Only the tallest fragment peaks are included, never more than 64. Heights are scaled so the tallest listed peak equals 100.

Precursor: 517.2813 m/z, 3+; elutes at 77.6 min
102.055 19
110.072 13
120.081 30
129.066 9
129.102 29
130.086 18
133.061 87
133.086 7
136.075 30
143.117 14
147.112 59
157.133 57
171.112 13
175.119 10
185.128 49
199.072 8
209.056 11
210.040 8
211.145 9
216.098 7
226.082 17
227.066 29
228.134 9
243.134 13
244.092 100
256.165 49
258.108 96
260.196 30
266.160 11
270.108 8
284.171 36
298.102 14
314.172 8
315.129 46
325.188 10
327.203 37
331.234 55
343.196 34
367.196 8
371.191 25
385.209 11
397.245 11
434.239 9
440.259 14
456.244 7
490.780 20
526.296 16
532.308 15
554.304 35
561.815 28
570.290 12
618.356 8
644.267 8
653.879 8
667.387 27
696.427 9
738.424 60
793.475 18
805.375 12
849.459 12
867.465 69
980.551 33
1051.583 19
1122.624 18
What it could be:
- DQAIAAIEALNGVHK (prob. 99%)
Chemical formula: C67H112N20O22
Error: -2.5 ppm
Explained intensity: 64%
Bond coverage: 12 of 14
Protein match: RRM domain-containing protein (AXG93_961s1360, A0A176VRX0)
Residues: 163-177
Peaks accounted for: 102.055 [Imm-E], 110.072 [Imm-H], 129.102 [y1-H2O+], 130.086 [y1-NH3+], 147.112 [y1+], 157.133 [internal-AI-CO], 185.128 [internal-AI], 216.098 [a2+], 226.082 [b2-H2O+], 227.066 [b2-NH3+], 228.134 [internal-LN], 243.134 [internal-IE], 244.092 [b2+], 256.165 [internal-AIA], 266.160 [y2-H2O+], 284.171 [y2+], 298.102 [b3-NH3+], 314.172 [internal-AIE], 315.129 [b3+], 327.203 [internal-AIAA], 385.209 [internal-AAIE], 434.239 [y8++], 440.259 [y4+], 490.780 [y9++], 526.296 [y10++], 554.304 [y5+], 561.815 [y11++], 570.290 [b6+], 618.356 [y12++], 653.879 [y13++], 667.387 [y6+], 738.424 [y7+], 849.459 [y8-H2O+], 867.465 [y8+], 980.551 [y9+], 1051.583 [y10+], 1122.624 [y11+]

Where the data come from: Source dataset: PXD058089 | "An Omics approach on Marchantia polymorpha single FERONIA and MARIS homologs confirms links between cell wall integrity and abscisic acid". The sample originates from Marchantia polymorpha. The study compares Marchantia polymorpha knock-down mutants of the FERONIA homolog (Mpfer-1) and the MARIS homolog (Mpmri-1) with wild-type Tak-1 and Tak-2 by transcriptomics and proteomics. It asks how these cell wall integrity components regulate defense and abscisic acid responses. Conditions of this sample: run type: fraction series; material: thallus with rhizoids; pooled conditions: Tak-1, Tak-2, Mpfer-1, Mpmri-1; extract: strong cation exchange fractionation; fraction: SCX fraction 5. The proteins underwent trypsin digestion. Tandem mass spectra were obtained on Q Exactive Plus by means of HCD fragmentation.